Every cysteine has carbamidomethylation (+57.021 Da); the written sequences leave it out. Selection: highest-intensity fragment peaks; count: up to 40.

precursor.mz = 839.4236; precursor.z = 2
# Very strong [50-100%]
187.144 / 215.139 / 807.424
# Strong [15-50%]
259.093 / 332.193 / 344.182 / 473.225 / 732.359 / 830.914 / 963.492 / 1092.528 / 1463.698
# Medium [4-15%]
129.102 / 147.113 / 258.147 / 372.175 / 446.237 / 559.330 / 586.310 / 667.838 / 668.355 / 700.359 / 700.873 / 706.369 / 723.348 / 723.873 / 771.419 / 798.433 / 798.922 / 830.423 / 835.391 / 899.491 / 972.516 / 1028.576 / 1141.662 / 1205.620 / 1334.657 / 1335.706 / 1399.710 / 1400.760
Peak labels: 147.113: y1 +K, 332.193: y3 +GQ, 446.237: y4 +N, 835.391: y7 +EM[Oxidation]L, 963.492: y8 +K, 1092.528: y9 +E, 1205.620: y10 +L, 1334.657: y11 +E, 667.838: y11++, 1463.698: y12 +E, 732.359: y12++, 215.139: b2 +TI, 344.182: b3 +E, 473.225: b4 +E, 586.310: b5 +L, 129.102: y1-H2O, 258.147: y2-NH3, 899.491: y8-CH4SO, 1399.710: y12-CH4SO, 700.359: y12-CH4SO++, 723.348: y12-H2O++, 187.144: a2, 807.424: precursor-CH4SO++, 830.423: precursor-H2O++, 830.914: precursor-NH3++, 259.093: int EE, 372.175: int IEE
Best hit: TIEELEKEM[Oxidation]LNGQK (prob. 0.99)
Molecular formula: C70H120N18O27S
Theoretical neutral mass: 1676.8291 Da
Precursor mass error: +2.1 ppm
Protein match: Glycerol-3-phosphate dehydrogenase 1-like protein (GPD1L, Q8N335)
Protein positions: 285-298
Measured neutral mass: 1676.833 Da

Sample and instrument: Derived from Homo sapiens. The digestion used trypsin. Fragmentation mode: HCD.